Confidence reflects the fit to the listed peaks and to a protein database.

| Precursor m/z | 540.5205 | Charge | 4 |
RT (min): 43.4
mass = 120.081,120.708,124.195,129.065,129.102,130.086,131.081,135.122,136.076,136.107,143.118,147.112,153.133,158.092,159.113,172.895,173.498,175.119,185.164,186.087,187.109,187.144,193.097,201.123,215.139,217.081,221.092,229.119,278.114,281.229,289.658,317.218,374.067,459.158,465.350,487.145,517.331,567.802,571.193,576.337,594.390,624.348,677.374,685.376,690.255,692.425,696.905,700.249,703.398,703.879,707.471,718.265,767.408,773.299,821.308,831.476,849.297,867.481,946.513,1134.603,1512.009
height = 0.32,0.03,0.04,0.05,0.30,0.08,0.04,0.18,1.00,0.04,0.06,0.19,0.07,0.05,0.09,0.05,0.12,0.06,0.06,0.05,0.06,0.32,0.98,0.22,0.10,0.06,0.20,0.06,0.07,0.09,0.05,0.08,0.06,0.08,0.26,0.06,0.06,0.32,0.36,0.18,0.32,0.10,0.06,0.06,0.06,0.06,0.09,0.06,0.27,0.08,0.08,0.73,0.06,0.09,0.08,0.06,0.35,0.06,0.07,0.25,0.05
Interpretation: GYGYGQGAGTLSTDKGESLGIK
Confidence: 0.90
Modifications: none; Calculated monoisotopic mass: 2158.0542 Da; Mass error: -0.6 ppm; Matched intensity: 52%; Source protein: Cysteine and glycine-rich protein 1 (CSRP1, P21291); Order not shown by the fragments: G1-Y2, Y4-Q6, G7-T10, S12-T13, D14-K15, G16-E17, S18-L19, G20-I21
Interpreted peaks: {"129.065": "internal-GA", "129.102": "y1-H2O", "130.086": "y1-NH3", "136.076": "Imm-Y", "147.112": "y1", "158.092": "internal-GQ-CO", "159.113": "y3++", "186.087": "internal-GQ", "187.144": "internal-TL-CO", "193.097": "a2", "201.123": "internal-LS", "215.139": "internal-TL", "217.081": "internal-TD", "221.092": "b2", "278.114": "b3", "317.218": "y3", "517.331": "y5", "567.802": "y11++", "624.348": "y12++", "703.398": "y7", "767.408": "y16++", "946.513": "y9", "1134.603": "y11"}

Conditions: Biological source: Homo sapiens. Recorded for this sample: strain: HCA2-hTert; material: primary fibroblasts; genotype: wild type; treatment: heavy SILAC labeling (13C6 Arg, 13C6 Lys); time: 2 days of labeling; medium: SILAC MEM with 15% dialyzed FBS; setting: confluent quiescent culture. The proteins had been digested by trypsin. Fragmentation mode: HCD.